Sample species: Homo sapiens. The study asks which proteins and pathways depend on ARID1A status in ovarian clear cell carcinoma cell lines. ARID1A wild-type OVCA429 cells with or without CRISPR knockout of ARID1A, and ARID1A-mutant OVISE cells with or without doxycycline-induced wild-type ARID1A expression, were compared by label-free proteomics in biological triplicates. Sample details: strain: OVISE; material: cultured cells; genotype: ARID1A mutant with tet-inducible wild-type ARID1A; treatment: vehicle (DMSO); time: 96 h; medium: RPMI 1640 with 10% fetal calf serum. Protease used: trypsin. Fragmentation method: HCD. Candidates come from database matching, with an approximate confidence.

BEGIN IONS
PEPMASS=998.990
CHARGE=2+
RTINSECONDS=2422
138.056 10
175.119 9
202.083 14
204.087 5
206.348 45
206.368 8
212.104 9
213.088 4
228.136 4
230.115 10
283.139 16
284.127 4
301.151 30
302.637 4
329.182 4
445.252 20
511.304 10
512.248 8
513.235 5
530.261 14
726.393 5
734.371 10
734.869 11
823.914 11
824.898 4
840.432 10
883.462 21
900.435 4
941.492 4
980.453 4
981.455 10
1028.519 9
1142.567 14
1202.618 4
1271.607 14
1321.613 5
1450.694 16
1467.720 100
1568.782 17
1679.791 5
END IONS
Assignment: NSVQTPVENSTNSQHQVK (confidence 0.99)
Formula: C81H133N27O32
Matched intensity: 67%
Source protein: Probable ATP-dependent RNA helicase DDX20 (DDX20, Q9UHI6)
Taxon: Homo sapiens
Observed mass: 1995.965 Da
Ions assigned: b2 (202.083), internal QT-H2O (212.104), internal VQ (228.136), internal QT (230.115), b3-H2O (283.139), b3-NH3 (284.127), b3 (301.151), internal VQT (329.182), y4 (511.304), b5-H2O (512.248), b5-NH3 (513.235), b5 (530.261), y6 (726.393), y13^2+ (734.371), y13^2+ iso1 (734.869), y7 (840.432), y8 (941.492), y9 (1028.519), y10 (1142.567), b12 (1271.607), y13-NH3 (1450.694), y13 (1467.720), y14 (1568.782), y15-NH3 (1679.791)